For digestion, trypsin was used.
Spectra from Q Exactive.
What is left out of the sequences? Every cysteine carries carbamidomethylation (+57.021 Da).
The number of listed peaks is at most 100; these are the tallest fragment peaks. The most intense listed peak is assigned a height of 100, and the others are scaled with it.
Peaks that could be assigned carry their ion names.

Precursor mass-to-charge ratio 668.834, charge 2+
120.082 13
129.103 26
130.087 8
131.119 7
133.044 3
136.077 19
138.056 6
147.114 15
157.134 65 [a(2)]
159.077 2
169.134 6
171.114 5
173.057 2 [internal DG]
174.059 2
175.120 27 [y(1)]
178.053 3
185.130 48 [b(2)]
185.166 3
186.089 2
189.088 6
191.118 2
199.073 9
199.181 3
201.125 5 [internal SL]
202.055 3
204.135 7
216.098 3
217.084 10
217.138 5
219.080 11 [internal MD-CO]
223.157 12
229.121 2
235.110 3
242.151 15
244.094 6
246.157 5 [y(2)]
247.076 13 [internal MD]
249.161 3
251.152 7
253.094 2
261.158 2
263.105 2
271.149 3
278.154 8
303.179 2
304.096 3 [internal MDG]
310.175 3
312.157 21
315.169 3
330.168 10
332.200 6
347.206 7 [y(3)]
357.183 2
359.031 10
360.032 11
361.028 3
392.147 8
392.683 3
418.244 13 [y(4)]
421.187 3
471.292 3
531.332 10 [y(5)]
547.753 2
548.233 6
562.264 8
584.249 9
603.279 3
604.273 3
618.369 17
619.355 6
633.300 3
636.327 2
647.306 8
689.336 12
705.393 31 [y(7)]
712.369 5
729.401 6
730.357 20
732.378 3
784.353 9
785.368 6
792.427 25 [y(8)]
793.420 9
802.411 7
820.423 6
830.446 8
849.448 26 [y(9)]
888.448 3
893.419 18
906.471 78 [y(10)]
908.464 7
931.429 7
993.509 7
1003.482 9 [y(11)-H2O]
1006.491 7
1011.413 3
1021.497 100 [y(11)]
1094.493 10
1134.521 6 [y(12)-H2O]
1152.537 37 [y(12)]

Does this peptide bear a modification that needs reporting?
No, nothing to report.

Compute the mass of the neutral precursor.
1335.653 Da [(m/z − 1.00728) × 2].

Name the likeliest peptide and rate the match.
ALMDGGSSSLATAR - very high

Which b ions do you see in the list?
b2.

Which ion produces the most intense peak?
Ion y(11) is the peak at m/z 1021.497: the last 11 residues (DGGSSSLATAR), charge 1+.

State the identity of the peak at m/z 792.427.
The ion y(8) gives the peak at m/z 792.427; it corresponds to the last 8 residues (SSSLATAR), charge 1+.